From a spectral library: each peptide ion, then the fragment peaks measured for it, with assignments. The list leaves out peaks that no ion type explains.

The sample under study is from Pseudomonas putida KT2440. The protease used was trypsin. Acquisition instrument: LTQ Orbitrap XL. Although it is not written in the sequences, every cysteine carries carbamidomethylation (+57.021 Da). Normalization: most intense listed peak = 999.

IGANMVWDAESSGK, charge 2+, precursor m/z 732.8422
```text
129.102 [140] y(1)-H2O+
171.113 [302] b(2)+
186.086 [54] internal AN
242.149 [72] b(3)+
243.108 [130] internal GAN
246.090 [49] internal NM
291.167 [85] y(3)+
317.126 [21] internal ANM
339.167 [51] b(4)-NH3+
356.192 [99] b(4)+
374.148 [130] internal GANM
378.197 [170] y(4)+
470.203 [56] b(5)-NH3+
487.232 [64] b(5)+
578.278 [191] y(6)+
693.302 [281] y(7)+
879.382 [999] y(8)+
978.450 [583] y(9)+
1109.497 [136] y(10)+
1223.542 [58] y(11)+
1351.604 [94] y(13)+
```
Assignment confidence: 99%